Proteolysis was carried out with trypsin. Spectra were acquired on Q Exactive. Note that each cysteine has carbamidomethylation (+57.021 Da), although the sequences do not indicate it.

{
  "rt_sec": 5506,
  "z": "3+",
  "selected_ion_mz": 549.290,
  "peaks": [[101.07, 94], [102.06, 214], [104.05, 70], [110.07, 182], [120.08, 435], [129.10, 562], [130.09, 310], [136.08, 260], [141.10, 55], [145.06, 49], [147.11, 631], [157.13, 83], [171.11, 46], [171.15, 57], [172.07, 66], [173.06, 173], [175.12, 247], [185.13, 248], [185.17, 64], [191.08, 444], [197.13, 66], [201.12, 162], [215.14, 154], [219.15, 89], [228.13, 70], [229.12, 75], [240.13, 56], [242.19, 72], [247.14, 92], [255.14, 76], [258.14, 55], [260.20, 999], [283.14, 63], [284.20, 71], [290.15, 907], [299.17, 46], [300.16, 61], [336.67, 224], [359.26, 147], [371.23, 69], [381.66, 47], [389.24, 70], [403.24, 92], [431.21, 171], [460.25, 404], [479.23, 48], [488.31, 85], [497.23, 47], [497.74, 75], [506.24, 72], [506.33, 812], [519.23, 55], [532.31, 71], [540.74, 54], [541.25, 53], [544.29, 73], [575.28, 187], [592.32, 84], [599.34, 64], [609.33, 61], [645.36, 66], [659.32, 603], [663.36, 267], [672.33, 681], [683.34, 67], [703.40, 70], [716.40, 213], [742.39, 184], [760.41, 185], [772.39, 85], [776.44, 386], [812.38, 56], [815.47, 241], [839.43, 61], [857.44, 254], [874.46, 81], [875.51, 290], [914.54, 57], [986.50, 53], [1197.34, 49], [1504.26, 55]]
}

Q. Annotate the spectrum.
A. 101.07 Imm-Q | 102.06 Imm-E | 104.05 Imm-M | 129.10 y1-H2O+ | 130.09 y1-NH3+ | 147.11 y1+ | 242.19 y2-H2O+ | 260.20 y2+ | 283.14 b3-NH3+ | 300.16 b3+ | 371.23 y3-H2O+ | 389.24 y3+ | 431.21 b4+ | 488.31 y4+ | 544.29 b5+ | 599.34 y5-NH3+ | 659.32 b6+ | 703.40 y6+ | 760.41 y7+ | 874.46 y8+

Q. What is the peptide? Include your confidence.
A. KGNMIDLNGSQVEIK (prob. 0.99)

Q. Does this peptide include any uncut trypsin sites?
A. 1 skipped, after K1.

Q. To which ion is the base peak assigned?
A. m/z 260.20: y2+, the last 2 residues (IK), charge 1+.

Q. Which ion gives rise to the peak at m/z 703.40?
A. For m/z 703.40, the assignment is y6+: the last 6 residues (SQVEIK), charge 1+.

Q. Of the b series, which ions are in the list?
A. b3, b4, b5 and b6.